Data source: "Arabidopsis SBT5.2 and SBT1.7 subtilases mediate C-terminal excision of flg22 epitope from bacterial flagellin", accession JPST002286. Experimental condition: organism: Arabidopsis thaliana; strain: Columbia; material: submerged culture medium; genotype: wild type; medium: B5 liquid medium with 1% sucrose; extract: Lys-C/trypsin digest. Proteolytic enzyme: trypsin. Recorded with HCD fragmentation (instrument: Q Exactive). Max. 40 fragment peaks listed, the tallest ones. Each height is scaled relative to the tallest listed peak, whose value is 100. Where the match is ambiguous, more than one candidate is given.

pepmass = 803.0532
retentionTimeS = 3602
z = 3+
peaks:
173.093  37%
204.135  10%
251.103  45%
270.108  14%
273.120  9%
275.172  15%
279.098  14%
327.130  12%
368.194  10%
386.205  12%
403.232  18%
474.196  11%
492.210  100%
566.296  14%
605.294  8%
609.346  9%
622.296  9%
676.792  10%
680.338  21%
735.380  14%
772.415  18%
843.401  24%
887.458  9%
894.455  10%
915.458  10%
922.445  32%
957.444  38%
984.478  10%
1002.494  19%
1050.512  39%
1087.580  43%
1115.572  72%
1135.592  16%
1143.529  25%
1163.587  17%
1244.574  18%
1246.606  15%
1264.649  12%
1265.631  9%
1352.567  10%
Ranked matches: {"DYYGRGPIQITWNYNYGAAGK": "99%"}
Elemental formula: C111H155N29O32; Theoretical neutral mass: 2406.1393 Da
Fragment matches: y2+ at 204.135; y3+ at 275.172; y5+ at 403.232; y6+ at 566.296; y7+ at 680.338; y8+ at 843.401; y9+ at 957.444; y10+ at 1143.529; y11+ at 1244.574; b2+ at 279.098; b8+ at 922.445; b9+ at 1050.512; b10+ at 1163.587; y5-NH3+ at 386.205; a2+ at 251.103; a8+ at 894.455; a10+ at 1135.592